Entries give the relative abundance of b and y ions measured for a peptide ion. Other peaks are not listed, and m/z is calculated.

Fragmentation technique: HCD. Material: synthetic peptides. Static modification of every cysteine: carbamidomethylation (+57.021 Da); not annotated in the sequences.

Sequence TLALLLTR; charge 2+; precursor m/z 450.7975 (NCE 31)
1. 175.1190: 5% (y1)
2. 215.1390: 28% (b2)
3. 276.1666: 3% (y2)
4. 286.1761: 13% (b3)
5. 389.2507: 11% (y3)
6. 399.2602: 1% (b4)
7. 400.2737: 1% (y7(2+))
8. 502.3347: 23% (y4)
9. 512.3442: 1% (b5)
10. 615.4188: 27% (y5)
11. 686.4559: 100% (y6)
12. 799.5400: 3% (y7)

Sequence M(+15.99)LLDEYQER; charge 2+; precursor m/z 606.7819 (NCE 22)
1. 175.1190: 6% (y1)
2. 261.1267: 56% (b2)
3. 304.1616: 9% (y2)
4. 374.2108: 55% (b3)
5. 432.2201: 11% (y3)
6. 476.7222: 4% (y7(2+))
7. 489.2378: 9% (b4)
8. 595.2834: 25% (y4)
9. 618.2803: 6% (b5)
10. 724.3260: 22% (y5)
11. 781.3437: 3% (b6)
12. 839.3530: 100% (y6)
13. 909.4022: 2% (b7)
14. 952.4371: 98% (y7)
15. 1038.4448: 1% (b8)
16. 1065.5211: 9% (y8)

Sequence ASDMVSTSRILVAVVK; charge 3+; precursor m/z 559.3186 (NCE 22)
1. 147.1128: 3% (y1)
2. 159.0764: 18% (b2)
3. 173.1284: 1% (y3(2+))
4. 274.1034: 13% (b3)
5. 405.1439: 8% (b4)
6. 468.2162: 4% (b9(2+))
7. 492.8318: 3% (y9(2+))
8. 504.2122: 10% (b5)
9. 515.3552: 3% (y5)
10. 524.7582: 1% (b10(2+))
11. 543.3557: 6% (y10(2+))
12. 586.8717: 62% (y11(2+))
13. 628.4392: 5% (y6)
14. 636.4059: 65% (y12(2+))
15. 701.9261: 35% (y13(2+))
16. 741.5233: 2% (y7)
17. 759.4396: 100% (y14(2+))
18. 802.9556: 25% (y15(2+))

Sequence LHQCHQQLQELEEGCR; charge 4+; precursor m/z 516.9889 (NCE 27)
1. 175.1190: 6% (y1)
2. 251.1503: 6% (b2)
3. 335.1496: 2% (y2)
4. 382.1738: 1% (y6(2+))
5. 391.8576: 3% (b9(3+))
6. 392.1711: 27% (y3)
7. 402.6821: 1% (b6(2+))
8. 434.8718: 3% (b10(3+))
9. 466.7114: 17% (b7(2+))
10. 521.2137: 45% (y4)
11. 523.2534: 26% (b8(2+))
12. 587.2827: 50% (b9(2+))
13. 650.2562: 46% (y5)
14. 651.8040: 100% (b10(2+))
15. 676.2984: 1% (b5)
16. 708.3461: 14% (b11(2+))
17. 763.3403: 5% (y6)
18. 772.8674: 7% (b12(2+))
19. 804.3570: 2% (b6)
20. 892.3829: 1% (y7)
21. 932.4155: 3% (b7)
22. 1045.4996: 4% (b8)

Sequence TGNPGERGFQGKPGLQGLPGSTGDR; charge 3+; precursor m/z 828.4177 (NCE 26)
1. 159.0764: 3% (b2)
2. 175.1190: 20% (y1)
3. 273.1194: 8% (b3)
4. 345.1643: 3% (y7(2+))
5. 592.2686: 2% (y6)
6. 615.3047: 16% (b12(2+))
7. 627.8255: 76% (y13(2+))
8. 663.8311: 9% (b13(2+))
9. 689.3213: 100% (y7)
10. 691.8730: 4% (y14(2+))
11. 692.3419: 2% (b14(2+))
12. 712.3373: 4% (b7)
13. 720.3837: 2% (y15(2+))
14. 748.8839: 8% (b15(2+))
15. 802.4053: 8% (y8)
16. 812.9131: 12% (b16(2+))
17. 841.4239: 3% (b17(2+))
18. 859.4268: 40% (y9)
19. 897.9659: 31% (b18(2+))
20. 916.4272: 8% (b9)
21. 987.4854: 18% (y10)
22. 1044.4857: 16% (b10)
23. 1097.5536: 4% (b23(2+))
24. 1100.5695: 5% (y11)
25. 1101.5072: 12% (b11)
26. 1106.0669: 8% (y22(2+))
27. 1155.0671: 16% (b24(2+))
28. 1157.5909: 8% (y12)
29. 1229.6022: 47% (b12)
30. 1254.6437: 50% (y13)

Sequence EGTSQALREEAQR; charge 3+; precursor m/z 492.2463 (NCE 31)
1. 175.1190: 12% (y1)
2. 187.0713: 4% (b2)
3. 374.2146: 8% (y3)
4. 394.7041: 23% (y6(2+))
5. 451.2462: 26% (y7(2+))
6. 486.7647: 100% (y8(2+))
7. 550.7940: 43% (y9(2+))
8. 594.3100: 48% (y10(2+))
9. 632.2998: 4% (y5)
10. 644.8339: 15% (y11(2+))
11. 673.3445: 12% (y12(2+))
12. 788.4009: 13% (y6)

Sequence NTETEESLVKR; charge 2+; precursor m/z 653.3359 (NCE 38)
1. 175.1190: 67% (y1)
2. 216.0979: 51% (b2)
3. 303.2139: 18% (y2)
4. 345.1405: 8% (b3)
5. 366.2242: 2% (y6(2+))
6. 402.2823: 17% (y3)
7. 446.1881: 3% (b4)
8. 481.2693: 9% (y8(2+))
9. 515.3664: 15% (y4)
10. 545.7906: 5% (y9(2+))
11. 596.3144: 4% (y10(2+))
12. 602.3984: 56% (y5)
13. 731.4410: 59% (y6)
14. 860.4836: 55% (y7)
15. 961.5313: 100% (y8)
16. 1090.5739: 58% (y9)
17. 1191.6216: 3% (y10)

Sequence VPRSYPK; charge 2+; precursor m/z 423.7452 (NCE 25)
1. 147.1128: 35% (y1)
2. 197.1284: 3% (b2)
3. 244.1656: 31% (y2)
4. 302.1661: 11% (b5(2+))
5. 350.6925: 12% (b6(2+))
6. 374.2110: 52% (y6(2+))
7. 440.2616: 3% (b4)
8. 603.3250: 100% (b5)
9. 650.3621: 3% (y5)
10. 700.3777: 2% (b6)
11. 747.4148: 35% (y6)